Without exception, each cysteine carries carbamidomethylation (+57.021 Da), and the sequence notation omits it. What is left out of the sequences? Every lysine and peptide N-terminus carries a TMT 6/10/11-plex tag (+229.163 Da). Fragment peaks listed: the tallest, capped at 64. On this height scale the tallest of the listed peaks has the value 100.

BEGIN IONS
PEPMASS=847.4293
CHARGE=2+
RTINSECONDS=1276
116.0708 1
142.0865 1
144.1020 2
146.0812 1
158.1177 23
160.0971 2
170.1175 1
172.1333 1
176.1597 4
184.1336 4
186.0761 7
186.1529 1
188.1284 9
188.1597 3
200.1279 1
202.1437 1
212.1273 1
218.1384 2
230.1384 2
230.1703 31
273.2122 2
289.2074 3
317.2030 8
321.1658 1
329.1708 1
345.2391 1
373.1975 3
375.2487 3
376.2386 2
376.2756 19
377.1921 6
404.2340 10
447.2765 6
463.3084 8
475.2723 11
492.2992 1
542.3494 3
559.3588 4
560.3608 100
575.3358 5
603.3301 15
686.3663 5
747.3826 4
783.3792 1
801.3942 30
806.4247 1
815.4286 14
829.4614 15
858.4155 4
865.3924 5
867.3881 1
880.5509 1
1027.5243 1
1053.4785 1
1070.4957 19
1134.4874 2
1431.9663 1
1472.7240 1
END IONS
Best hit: SSAQM[Oxidation]DGPDPSK
Conf.: 99%
Mods: oxidation on M5
Monoisotopic mass: 1692.8394 Da
Explained intensity: 76%
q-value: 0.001
Source protein: Nicotinamide/nicotinic acid mononucleotide adenylyltransferase 3 (Nmnat3, Q99JR6)
Position in protein: 107-118
Species: Mus musculus
Neutral mass: 1692.844 Da
Assigned peaks:
  560.3608 y3
  230.1703 whole tag
  801.3942 b6-CH4SO
  376.2756 y1
  1070.4957 b9-CH4SO
  603.3301 b4
  829.4614 y6
  815.4286 p-CH4SO 2+
  475.2723 b3
  404.2340 b2
  317.2030 b1
  463.3084 y2
  447.2765 a3
  865.3924 b6
  686.3663 b5-CH4SO
  575.3358 a4
  858.4155 b7-CH4SO
  289.2074 a1
  542.3494 y3-H2O
  1134.4874 b9
  376.2386 a2
  1027.5243 y8-CH4SO

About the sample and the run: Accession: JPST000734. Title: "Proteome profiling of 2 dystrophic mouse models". Organism of origin: Mus musculus. The sample: strain: C57BL/6 background; material: tibialis anterior muscle; health: mixed: healthy and Duchenne muscular dystrophy models; time: 16 weeks of age; multiplexed genotypes: wild type, mdx, mdx52 (3 mice each); fraction: IEF fraction 25. Digested with trypsin. Acquisition details: instrument Q Exactive, fragmentation HCD.